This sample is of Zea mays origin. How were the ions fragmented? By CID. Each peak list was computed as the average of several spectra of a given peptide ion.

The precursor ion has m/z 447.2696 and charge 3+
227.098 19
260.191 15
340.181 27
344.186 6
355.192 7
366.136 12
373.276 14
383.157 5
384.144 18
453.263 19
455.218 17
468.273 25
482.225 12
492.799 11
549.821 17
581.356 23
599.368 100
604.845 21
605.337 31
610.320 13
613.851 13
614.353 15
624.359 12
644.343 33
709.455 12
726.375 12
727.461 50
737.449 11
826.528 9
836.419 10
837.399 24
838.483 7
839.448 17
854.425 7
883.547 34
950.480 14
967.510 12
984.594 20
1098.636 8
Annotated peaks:
260.191 → y2 +LK
373.276 → y3 +I
599.368 → y5 +PE
727.461 → y6 +K
826.528 → y7 +V
883.547 → y8 +G
984.594 → y9 +T
492.799 → y9^2+
1098.636 → y10 +N
549.821 → y10^2+
613.851 → y11^2+ +Q
967.510 → b9
581.356 → y5-18
709.455 → y6-18
604.845 → y11-18^2+
605.337 → y11-17^2+
950.480 → b9-17
227.098 → internal PE
340.181 → internal PEI
355.192 → internal KPE
453.263 → internal PEIL
468.273 → internal KPEI
614.353 → y11^2+ M+1
Peptide matches: {"IQNTGVKPEILK": 0.99}
Modifications: none; Chemical formula: C60H106N16O18; Theoretical neutral mass: 1338.7871 Da; Intensity explained: 70%